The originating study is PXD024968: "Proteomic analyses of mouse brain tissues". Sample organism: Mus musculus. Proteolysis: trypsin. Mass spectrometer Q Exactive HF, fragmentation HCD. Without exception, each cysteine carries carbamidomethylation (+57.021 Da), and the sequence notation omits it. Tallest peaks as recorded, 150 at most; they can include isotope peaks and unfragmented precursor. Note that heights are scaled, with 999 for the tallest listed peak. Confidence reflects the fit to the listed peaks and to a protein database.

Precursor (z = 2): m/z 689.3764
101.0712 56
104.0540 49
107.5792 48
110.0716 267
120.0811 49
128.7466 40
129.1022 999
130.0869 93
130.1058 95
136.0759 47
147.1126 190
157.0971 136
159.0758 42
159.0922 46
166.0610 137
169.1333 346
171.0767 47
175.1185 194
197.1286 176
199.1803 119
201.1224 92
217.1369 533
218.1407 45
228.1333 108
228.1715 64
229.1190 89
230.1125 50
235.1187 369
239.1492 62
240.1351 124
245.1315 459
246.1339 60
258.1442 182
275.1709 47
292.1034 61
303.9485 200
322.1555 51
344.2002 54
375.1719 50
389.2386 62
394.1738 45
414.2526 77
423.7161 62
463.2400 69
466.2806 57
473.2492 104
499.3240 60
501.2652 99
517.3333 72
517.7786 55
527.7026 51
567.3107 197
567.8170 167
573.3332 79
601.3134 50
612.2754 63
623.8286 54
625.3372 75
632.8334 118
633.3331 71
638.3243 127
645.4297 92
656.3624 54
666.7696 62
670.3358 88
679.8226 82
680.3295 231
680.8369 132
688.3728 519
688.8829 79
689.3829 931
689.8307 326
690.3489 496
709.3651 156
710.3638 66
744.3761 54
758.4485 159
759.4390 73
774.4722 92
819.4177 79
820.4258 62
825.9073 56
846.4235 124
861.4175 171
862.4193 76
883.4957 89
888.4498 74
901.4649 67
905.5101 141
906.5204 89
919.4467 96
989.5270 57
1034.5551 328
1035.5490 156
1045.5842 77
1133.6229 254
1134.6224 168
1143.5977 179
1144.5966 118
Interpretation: LMVEMEKKLEK, 99%
Monoisotopic mass: 1376.7407 Da
Intensity explained: 36%
Neutral mass: 1376.738 Da
Residues whose order the peaks leave open: L9-E10
Fragment matches:
m/z 129.10: y1-18
m/z 217.14: a2
m/z 245.13: b2
m/z 1034.56: y8
m/z 1133.62: y9
m/z 567.31: y9^2
m/z 147.11: y1
m/z 258.14: y2-18
m/z 861.42: b7
m/z 1134.62: y9+i
m/z 567.82: y9^2+i
m/z 905.51: y7
m/z 632.83: y10^2
m/z 130.11: y1-18+i
m/z 130.09: y1-17
m/z 645.43: y5
m/z 774.47: y6
m/z 906.52: y7+i
m/z 862.42: b7+i
m/z 517.33: y4
m/z 633.33: y10^2+i
m/z 389.24: y3
m/z 246.13: b2+i
m/z 499.32: y4-18
m/z 517.78: y8^2
m/z 623.83: y10-18^2
m/z 344.20: b3
m/z 104.05: imm M
m/z 218.14: a2+i